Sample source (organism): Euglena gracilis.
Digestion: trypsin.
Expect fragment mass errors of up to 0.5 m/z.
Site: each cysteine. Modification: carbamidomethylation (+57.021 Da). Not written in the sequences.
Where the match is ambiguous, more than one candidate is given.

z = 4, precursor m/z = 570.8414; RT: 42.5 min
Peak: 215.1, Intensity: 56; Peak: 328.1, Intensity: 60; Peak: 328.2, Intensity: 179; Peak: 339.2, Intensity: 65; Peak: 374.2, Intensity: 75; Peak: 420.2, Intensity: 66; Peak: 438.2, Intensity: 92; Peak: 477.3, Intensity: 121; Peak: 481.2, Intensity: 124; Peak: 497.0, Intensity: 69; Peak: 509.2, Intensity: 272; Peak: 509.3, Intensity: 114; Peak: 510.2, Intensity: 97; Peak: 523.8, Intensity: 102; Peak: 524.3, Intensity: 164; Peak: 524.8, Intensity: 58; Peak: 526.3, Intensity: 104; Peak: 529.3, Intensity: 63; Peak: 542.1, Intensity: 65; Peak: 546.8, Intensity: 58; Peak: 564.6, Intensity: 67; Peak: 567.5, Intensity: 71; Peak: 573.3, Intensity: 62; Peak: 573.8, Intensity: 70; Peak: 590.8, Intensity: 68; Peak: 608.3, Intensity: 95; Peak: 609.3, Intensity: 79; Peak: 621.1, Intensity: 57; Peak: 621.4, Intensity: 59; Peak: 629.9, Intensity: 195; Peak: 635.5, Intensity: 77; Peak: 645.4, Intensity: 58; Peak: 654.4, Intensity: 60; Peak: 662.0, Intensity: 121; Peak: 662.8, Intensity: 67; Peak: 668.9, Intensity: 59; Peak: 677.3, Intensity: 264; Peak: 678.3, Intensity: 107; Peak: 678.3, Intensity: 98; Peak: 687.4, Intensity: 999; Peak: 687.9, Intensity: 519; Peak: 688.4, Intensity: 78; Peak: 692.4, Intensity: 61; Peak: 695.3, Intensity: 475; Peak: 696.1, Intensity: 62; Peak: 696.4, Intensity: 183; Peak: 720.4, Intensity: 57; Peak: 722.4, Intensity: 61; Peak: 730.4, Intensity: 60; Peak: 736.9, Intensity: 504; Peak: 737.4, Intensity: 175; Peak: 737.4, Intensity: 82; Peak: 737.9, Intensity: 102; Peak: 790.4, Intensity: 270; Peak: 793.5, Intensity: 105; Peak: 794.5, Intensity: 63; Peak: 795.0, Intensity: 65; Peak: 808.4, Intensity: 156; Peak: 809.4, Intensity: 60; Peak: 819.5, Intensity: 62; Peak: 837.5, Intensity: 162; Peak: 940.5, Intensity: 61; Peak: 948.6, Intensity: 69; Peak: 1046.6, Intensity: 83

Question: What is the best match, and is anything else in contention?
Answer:
1) VPTPNVSIVDLVVKVDKKTTK [99%]

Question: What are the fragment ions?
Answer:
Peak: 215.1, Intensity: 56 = unassigned; Peak: 328.1, Intensity: 60 = unassigned; Peak: 328.2, Intensity: 179 = unassigned; Peak: 339.2, Intensity: 65 = unassigned; Peak: 374.2, Intensity: 75 = unassigned; Peak: 420.2, Intensity: 66 = unassigned; Peak: 438.2, Intensity: 92 = unassigned; Peak: 477.3, Intensity: 121 = y4+; Peak: 481.2, Intensity: 124 = a5+; Peak: 497.0, Intensity: 69 = unassigned; Peak: 509.2, Intensity: 272 = b5+; Peak: 509.3, Intensity: 114 = unassigned; Peak: 510.2, Intensity: 97 = unassigned; Peak: 523.8, Intensity: 102 = unassigned; Peak: 524.3, Intensity: 164 = unassigned; Peak: 524.8, Intensity: 58 = unassigned; Peak: 526.3, Intensity: 104 = unassigned; Peak: 529.3, Intensity: 63 = unassigned; Peak: 542.1, Intensity: 65 = unassigned; Peak: 546.8, Intensity: 58 = unassigned; Peak: 564.6, Intensity: 67 = unassigned; Peak: 567.5, Intensity: 71 = unassigned; Peak: 573.3, Intensity: 62 = y10++; Peak: 573.8, Intensity: 70 = unassigned; Peak: 590.8, Intensity: 68 = unassigned; Peak: 608.3, Intensity: 95 = b6+; Peak: 609.3, Intensity: 79 = unassigned; Peak: 621.1, Intensity: 57 = unassigned; Peak: 621.4, Intensity: 59 = unassigned; Peak: 629.9, Intensity: 195 = y11++; Peak: 635.5, Intensity: 77 = unassigned; Peak: 645.4, Intensity: 58 = unassigned; Peak: 654.4, Intensity: 60 = unassigned; Peak: 662.0, Intensity: 121 = y18+++; Peak: 662.8, Intensity: 67 = unassigned; Peak: 668.9, Intensity: 59 = unassigned; Peak: 677.3, Intensity: 264 = b7-H2O+; Peak: 678.3, Intensity: 107 = unassigned; Peak: 678.3, Intensity: 98 = unassigned; Peak: 687.4, Intensity: 999 = y12++; Peak: 687.9, Intensity: 519 = unassigned; Peak: 688.4, Intensity: 78 = unassigned; Peak: 692.4, Intensity: 61 = unassigned; Peak: 695.3, Intensity: 475 = b7+; Peak: 696.1, Intensity: 62 = unassigned; Peak: 696.4, Intensity: 183 = unassigned; Peak: 720.4, Intensity: 57 = y6+; Peak: 722.4, Intensity: 61 = unassigned; Peak: 730.4, Intensity: 60 = unassigned; Peak: 736.9, Intensity: 504 = y13++; Peak: 737.4, Intensity: 175 = unassigned; Peak: 737.4, Intensity: 82 = unassigned; Peak: 737.9, Intensity: 102 = unassigned; Peak: 790.4, Intensity: 270 = b8-H2O+; Peak: 793.5, Intensity: 105 = y14++; Peak: 794.5, Intensity: 63 = unassigned; Peak: 795.0, Intensity: 65 = unassigned; Peak: 808.4, Intensity: 156 = b8+; Peak: 809.4, Intensity: 60 = b8+ isotope; Peak: 819.5, Intensity: 62 = y7+; Peak: 837.5, Intensity: 162 = y15++; Peak: 940.5, Intensity: 61 = unassigned; Peak: 948.6, Intensity: 69 = unassigned; Peak: 1046.6, Intensity: 83 = y9+

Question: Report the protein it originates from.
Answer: Glyceraldehyde-3-phosphate dehydrogenase (A0A0S3IUP6), residues 360 to 380; it is shared, with other genes numbering 1.